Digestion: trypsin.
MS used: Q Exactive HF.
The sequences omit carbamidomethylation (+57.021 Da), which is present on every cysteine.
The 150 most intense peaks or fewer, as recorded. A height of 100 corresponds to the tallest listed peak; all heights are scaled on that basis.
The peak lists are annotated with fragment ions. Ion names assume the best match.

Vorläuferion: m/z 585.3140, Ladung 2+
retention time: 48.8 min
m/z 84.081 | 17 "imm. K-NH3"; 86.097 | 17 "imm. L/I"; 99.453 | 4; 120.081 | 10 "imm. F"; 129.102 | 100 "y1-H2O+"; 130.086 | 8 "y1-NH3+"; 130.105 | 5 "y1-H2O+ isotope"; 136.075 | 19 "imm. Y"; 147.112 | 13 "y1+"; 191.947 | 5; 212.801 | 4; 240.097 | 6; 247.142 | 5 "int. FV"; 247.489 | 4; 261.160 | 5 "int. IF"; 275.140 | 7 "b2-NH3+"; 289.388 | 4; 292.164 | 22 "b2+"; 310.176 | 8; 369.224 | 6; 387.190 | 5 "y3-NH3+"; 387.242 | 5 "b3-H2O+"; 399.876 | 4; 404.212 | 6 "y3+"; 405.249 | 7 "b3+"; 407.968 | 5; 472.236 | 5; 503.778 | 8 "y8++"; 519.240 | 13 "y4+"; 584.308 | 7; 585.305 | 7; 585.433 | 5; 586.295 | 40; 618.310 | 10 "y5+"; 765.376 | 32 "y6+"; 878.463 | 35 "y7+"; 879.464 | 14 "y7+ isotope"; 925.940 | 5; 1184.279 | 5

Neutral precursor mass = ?
The m/z less the proton mass (1.00728), all multiplied by 2, is 1168.613 Da.

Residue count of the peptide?
It contains 9 residues.

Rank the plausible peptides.
YKIFVDQEK (0.99)

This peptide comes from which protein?
N-acyl amino acid synthase FeeM catalytic core domain-containing protein (BATR1942_00910, A0ABN3Z935), residues 21 to 29.

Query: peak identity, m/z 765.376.
The peak at m/z 765.376 is assigned to y6+, which represents the last 6 residues (FVDQEK), charge 1+.